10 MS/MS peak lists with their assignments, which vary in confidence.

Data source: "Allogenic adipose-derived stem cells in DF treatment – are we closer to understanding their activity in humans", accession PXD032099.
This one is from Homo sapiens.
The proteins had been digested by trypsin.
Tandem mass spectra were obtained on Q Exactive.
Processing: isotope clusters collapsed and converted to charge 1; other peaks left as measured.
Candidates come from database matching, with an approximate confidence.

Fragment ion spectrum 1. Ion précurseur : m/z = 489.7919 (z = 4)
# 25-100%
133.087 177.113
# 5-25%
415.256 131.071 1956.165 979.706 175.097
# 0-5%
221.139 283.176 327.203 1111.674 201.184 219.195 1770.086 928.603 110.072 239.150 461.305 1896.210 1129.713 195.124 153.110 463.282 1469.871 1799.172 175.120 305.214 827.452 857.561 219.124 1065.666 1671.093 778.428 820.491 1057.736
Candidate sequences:
1. (itraq8)-SALSDLHAHK(itraq8)LR (prob. 90%)
Chemical formula: C72[13C]14H146N26[15N]2O23 | Protein: Hemoglobin subunit alpha (HBA1, P69905) | Observed mass: 1955.138 Da | Residues whose order the peaks leave open: S1-A2, L3-D5, H9-L11
Ion assignments: 1956.165 parent, 928.603 y5, 110.072 Imm-H, 463.282 b2, 175.120 y1, 305.214 whole tag, 857.561 y4, 1065.666 y6, 778.428 b5

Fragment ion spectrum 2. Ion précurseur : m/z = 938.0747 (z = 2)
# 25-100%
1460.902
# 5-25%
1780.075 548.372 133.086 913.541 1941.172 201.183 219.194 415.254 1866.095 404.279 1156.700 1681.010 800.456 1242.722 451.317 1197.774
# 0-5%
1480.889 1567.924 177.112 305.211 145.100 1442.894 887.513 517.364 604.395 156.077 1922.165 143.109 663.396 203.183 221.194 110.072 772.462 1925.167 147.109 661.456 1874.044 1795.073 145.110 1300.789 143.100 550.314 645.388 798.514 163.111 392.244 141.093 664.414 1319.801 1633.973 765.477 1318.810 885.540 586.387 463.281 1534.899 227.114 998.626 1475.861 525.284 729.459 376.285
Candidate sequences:
1. (itraq8)-SASLHLPK(itraq8)LSIT (prob. 85%)
2. something unlisted (prob. 15%)
Chemical formula: C71[13C]14H147N21[15N]2O23 | Protein: Alpha-1-antitrypsin (SERPINA1, P01009) | Observed mass: 1874.135 Da | Residues whose order the peaks leave open: P7-K8, L9-T12
Ion assignments: 913.541 b6, 415.254 y4-H2O, 800.456 b5, 305.211 whole tag, 1442.894 b8, 663.396 b4, 110.072 Imm-H, 772.462 a5, 550.314 b3, 645.388 b4-H2O, 392.244 b1, 885.540 a6, 463.281 b2

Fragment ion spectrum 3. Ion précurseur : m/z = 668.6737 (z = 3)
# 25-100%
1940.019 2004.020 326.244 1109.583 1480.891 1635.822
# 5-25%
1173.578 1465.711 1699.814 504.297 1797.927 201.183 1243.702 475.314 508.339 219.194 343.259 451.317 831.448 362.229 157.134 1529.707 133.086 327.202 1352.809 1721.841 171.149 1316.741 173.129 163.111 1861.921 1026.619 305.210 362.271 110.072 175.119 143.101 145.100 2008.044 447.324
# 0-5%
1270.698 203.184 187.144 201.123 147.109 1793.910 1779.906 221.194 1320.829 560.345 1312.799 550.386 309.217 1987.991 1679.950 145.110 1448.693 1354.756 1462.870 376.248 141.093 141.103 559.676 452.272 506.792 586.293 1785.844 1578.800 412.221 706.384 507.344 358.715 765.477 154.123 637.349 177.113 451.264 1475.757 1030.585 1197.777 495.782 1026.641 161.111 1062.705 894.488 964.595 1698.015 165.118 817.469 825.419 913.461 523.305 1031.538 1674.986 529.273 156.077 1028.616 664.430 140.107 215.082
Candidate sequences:
1. (itraq8)-GLP(ox)GADGRAGVM(ox)GPP(ox)GSR (prob. 25%)
2. something unlisted (prob. 75%)
Observed mass: 2002.999 Da
Ion assignments: 2004.020 parent, 1109.583 y12-CH4SO, 1173.578 y12, 1465.711 y16-CH4SO, 475.314 b2, 831.448 b6, 362.229 b1, 1529.707 y16, 305.210 whole tag, 175.119 y1, 447.324 a2, 586.293 y6, 1578.800 y17-CH4SO, 1475.757 b13, 825.419 y9-CH4SO, 529.273 y5

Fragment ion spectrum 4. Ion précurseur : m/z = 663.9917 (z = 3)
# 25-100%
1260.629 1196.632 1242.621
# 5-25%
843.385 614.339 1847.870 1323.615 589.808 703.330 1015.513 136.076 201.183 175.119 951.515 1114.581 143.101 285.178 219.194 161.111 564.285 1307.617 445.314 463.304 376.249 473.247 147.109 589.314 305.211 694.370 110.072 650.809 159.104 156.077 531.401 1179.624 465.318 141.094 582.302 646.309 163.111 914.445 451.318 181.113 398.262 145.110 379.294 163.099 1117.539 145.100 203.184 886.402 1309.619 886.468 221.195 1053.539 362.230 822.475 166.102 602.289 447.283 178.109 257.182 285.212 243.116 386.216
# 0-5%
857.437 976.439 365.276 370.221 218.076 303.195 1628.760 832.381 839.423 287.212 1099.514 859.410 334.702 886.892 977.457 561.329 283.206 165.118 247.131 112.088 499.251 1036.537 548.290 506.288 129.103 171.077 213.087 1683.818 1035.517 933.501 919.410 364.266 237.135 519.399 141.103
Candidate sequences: unidentified
Observed mass: 1988.953 Da

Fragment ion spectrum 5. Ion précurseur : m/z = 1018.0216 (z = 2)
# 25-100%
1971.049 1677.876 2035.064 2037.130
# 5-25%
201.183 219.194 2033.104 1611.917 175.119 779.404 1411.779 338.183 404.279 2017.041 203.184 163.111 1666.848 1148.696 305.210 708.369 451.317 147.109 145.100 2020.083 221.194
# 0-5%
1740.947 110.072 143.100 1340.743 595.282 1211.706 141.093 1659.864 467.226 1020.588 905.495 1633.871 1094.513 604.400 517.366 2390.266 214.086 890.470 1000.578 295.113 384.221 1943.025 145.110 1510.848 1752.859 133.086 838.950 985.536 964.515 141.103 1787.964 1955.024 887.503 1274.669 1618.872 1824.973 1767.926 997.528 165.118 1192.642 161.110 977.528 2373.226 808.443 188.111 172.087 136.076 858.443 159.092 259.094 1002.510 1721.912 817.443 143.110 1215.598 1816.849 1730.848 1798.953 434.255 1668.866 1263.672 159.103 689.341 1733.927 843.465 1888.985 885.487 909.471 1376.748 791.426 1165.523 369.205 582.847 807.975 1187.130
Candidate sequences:
1. FM(ox)ETVAEK(itraq8)ALQEYR (prob. 90%)
Chemical formula: C83[13C]7H143N22[15N]O28S | Protein: Clusterin (CLU, P10909) | Observed mass: 2034.029 Da | Residues whose order the peaks leave open: F1-M2
Ion assignments: 2035.064 parent, 1611.917 y11, 175.119 y1, 779.404 y6, 1411.779 y9, 338.183 y2, 708.369 y5, 1740.947 y12, 1340.743 y8, 595.282 y4, 1211.706 y7, 467.226 y3, 1633.871 b12-CH4SO, 295.113 b2, 1510.848 y10, 136.076 Imm-Y

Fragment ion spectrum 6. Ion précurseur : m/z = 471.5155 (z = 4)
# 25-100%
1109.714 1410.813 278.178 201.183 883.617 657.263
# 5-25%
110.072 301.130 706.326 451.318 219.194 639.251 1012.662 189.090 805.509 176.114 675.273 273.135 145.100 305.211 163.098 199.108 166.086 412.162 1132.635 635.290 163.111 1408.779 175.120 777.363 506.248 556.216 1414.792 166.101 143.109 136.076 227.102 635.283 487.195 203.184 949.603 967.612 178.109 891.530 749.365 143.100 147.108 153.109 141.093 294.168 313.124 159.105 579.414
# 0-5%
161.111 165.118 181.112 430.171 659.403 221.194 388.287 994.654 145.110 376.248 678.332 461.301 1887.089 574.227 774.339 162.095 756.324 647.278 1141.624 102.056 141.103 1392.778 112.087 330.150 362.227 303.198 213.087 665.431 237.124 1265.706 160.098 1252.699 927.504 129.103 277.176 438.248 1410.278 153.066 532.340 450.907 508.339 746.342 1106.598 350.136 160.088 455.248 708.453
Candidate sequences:
1. HYEGSTVPEK(itraq8)K(itraq8) (prob. 99%)
Chemical formula: C70[13C]14H135N21[15N]2O25 | Protein: Haptoglobin (HP, P00738) | Observed mass: 1882.033 Da | Residues whose order the peaks leave open: H1-Y2
Ion assignments: 1109.714 y4, 883.617 y2, 657.263 b6-H2O, 110.072 Imm-H, 301.130 b2, 451.318 y1, 1012.662 y3, 675.273 b6, 273.135 a2, 305.211 whole tag, 412.162 b3-H2O, 556.216 b5-H2O, 136.076 Imm-Y, 487.195 b4, 430.171 b3, 659.403 internal PEK(itraq8), 994.654 y3-H2O, 574.227 b5, 774.339 b7, 756.324 b7-H2O, 647.278 a6, 102.056 Imm-E, 746.342 a7, 350.136 internal YEG

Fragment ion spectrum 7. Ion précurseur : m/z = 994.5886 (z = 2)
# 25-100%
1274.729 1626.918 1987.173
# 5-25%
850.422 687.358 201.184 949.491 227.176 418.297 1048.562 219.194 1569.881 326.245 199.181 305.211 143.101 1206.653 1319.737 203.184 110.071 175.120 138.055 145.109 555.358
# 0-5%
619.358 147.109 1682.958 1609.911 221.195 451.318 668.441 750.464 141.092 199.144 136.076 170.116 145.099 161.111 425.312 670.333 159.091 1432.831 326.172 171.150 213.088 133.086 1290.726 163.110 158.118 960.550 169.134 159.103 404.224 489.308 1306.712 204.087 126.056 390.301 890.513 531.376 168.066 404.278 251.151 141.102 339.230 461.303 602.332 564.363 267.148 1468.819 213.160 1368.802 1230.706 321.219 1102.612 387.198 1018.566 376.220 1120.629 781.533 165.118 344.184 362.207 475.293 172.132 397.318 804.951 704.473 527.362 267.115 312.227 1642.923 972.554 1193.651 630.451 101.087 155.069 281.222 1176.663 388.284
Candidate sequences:
1. (itraq8)-IHLISTQSAIPYALR isolated at M+1 (prob. 85%)
2. something unlisted (prob. 15%)
Chemical formula: C84[13C]7H151N24[15N]O24 | Protein: Fibrinogen gamma chain (FGG, P02679) | Observed mass: 1987.163 Da (M+1 peak) | Residues whose order the peaks leave open: S5-T6, S8-I10, P11-L14
Ion assignments: 1987.173 parent, 418.297 b1, 1569.881 y14, 305.211 whole tag, 1206.653 y11, 1319.737 y12, 110.071 Imm-H, 175.120 y1, 555.358 b2, 619.358 y5, 1682.958 b13-NH3, 668.441 b3, 136.076 Imm-Y, 1432.831 y13, 390.301 a1, 890.513 y8, 602.332 y5-NH3, 1018.566 y9, 781.533 b4, 527.362 a2

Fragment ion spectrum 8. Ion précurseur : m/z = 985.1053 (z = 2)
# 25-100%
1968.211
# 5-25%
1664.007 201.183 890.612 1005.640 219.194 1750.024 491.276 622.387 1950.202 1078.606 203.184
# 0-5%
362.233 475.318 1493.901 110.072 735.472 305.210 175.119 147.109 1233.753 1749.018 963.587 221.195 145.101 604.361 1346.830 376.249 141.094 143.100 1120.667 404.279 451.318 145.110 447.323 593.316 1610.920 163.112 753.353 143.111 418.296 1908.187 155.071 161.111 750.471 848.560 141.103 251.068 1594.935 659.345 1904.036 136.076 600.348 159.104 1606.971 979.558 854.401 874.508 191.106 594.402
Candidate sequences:
1. (itraq8)-GLFIIDDK(itraq8)GILR isolated at M+1 (prob. 99%)
Chemical formula: C77[13C]14H154N22[15N]2O23 | Observed mass: 1968.196 Da (M+1 peak) | Residues whose order the peaks leave open: K8-L11
Ion assignments: 1968.211 parent, 1664.007 b10-NH3, 890.612 y5, 1005.640 y6, 622.387 b3, 1078.606 b7, 362.233 b1, 475.318 b2, 1493.901 y10, 735.472 b4, 175.119 y1, 1233.753 y8, 963.587 b6, 1346.830 y9, 1120.667 y7, 447.323 a2, 848.560 b5, 1606.971 y11, 594.402 a3

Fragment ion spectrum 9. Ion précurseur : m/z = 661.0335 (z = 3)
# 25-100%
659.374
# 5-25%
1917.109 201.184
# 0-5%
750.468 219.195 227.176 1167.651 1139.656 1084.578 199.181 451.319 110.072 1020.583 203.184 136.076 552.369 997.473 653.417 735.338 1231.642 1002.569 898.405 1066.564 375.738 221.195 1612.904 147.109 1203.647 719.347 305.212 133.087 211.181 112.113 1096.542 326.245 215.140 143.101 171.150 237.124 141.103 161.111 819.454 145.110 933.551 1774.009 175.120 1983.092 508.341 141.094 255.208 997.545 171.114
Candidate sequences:
1. (itraq8)-ERM(ox)FLSFPTTK(itraq8) (prob. 80%)
2. something unlisted (prob. 20%)
Observed mass: 1980.079 Da
Ion assignments: 750.468 y4, 1167.651 b7-CH4SO, 1084.578 b6, 451.319 y1, 1020.583 b6-CH4SO, 552.369 y2, 653.417 y3, 1231.642 b7, 1066.564 b6-H2O, 375.738 y4 2+, 1203.647 a7, 305.212 whole tag, 933.551 b5-CH4SO, 997.545 b5

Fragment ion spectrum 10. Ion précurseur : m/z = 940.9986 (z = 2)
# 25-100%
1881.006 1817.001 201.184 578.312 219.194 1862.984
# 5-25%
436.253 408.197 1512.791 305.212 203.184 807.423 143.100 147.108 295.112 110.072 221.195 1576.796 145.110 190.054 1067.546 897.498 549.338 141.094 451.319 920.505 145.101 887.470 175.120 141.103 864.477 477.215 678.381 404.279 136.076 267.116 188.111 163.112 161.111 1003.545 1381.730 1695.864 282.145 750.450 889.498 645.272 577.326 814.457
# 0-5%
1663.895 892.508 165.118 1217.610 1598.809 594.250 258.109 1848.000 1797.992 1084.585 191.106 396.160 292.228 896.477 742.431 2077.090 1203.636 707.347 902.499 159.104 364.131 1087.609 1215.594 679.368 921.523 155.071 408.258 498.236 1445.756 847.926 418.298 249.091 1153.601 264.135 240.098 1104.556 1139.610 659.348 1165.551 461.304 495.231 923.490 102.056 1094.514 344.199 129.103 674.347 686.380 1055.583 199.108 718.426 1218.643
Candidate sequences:
1. (itraq8)-MLEEIM(ox)K(itraq8)YEA (prob. 80%)
2. something unlisted (prob. 20%)
Observed mass: 1879.983 Da
Ion assignments: 1881.006 parent, 436.253 b1, 305.212 whole tag, 807.423 b4, 1067.546 b6, 897.498 y5-CH4SO, 549.338 b2, 920.505 b5, 887.470 b9-H2O 2+, 678.381 b3, 136.076 Imm-Y, 1003.545 b6-CH4SO, 814.457 y4, 892.508 a5, 896.477 b9 2+, 1203.636 y7, 902.499 b5-H2O, 408.258 a1, 1445.756 y9, 102.056 Imm-E